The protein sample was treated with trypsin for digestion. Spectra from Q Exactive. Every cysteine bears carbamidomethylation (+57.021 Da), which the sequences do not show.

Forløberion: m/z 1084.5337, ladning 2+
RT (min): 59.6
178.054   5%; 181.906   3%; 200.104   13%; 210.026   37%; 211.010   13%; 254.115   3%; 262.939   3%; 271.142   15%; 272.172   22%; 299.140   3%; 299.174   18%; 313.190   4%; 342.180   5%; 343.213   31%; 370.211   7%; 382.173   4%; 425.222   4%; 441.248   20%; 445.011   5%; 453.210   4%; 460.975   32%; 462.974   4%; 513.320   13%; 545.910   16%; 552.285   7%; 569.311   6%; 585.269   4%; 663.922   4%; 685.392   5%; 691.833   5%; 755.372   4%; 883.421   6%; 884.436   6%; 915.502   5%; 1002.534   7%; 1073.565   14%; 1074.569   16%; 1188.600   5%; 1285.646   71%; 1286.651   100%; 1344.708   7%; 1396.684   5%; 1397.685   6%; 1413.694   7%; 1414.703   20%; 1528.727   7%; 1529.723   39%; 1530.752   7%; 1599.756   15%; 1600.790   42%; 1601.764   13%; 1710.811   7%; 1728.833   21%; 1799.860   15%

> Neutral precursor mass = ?
2167.053 Da, from (m/z − 1.00728) × 2.

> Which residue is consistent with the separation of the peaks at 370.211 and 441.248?
It works out to 71.037, which fits alanine (A) (residue mass 71.037).

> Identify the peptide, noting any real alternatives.
  VAQAAQADQPDASTETAAVAPR (99%)

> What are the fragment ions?
internal AQA 271.142
y2 272.172
b3 299.174
internal AAVA 313.190
internal AQAA 342.180
y3 343.213
b4 370.211
b5 441.248
y5 513.320
b6-17 552.285
b6 569.311
y7 685.392
b8 755.372
b9 883.421
y9 915.502
y10 1002.534
y11 1073.565
y11 13C 1074.569
y12 1188.600
y13 1285.646
y13 13C 1286.651
y14-17 1396.684
y14-17 13C 1397.685
y14 1413.694
y15 1528.727
y16 1599.756
y17-17 1710.811

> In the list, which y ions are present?
y2, y3, y5, y7, y9, y10, y11, y12, y13, y14, y15 and y16.

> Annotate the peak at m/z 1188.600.
m/z: 1188.600 | Ion: y12 | Description: the last 12 residues (DASTETAAVAPR), charge 1+

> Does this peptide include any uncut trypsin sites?
Count: 0.